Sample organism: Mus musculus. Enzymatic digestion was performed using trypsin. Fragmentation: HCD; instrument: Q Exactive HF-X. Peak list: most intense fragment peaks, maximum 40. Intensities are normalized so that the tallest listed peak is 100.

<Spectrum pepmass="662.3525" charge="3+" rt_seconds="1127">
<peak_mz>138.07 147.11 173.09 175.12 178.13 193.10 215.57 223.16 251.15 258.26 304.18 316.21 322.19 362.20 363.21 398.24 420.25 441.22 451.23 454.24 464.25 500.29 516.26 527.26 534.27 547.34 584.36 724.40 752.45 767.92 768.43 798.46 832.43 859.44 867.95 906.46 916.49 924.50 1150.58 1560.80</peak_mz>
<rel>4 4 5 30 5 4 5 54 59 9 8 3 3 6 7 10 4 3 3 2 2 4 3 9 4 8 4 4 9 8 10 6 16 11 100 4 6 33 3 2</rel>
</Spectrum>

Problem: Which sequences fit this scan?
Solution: HLAESNHAASKSPAPGVRR (prob. 0.99)

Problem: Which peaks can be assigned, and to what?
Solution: 175.12 (y1), 223.16 (a2), 251.15 (b2), 304.18 (b3-H2O), 322.19 (b3), 420.25 (y8 2+), 451.23 (b4), 584.36 (y5), 724.40 (y14 2+), 752.45 (y7), 767.92 (y15 2+), 768.43 (y15 2+ M+1), 832.43 (y16 2+), 859.44 (y17-NH3 2+), 867.95 (y17 2+), 924.50 (y18 2+)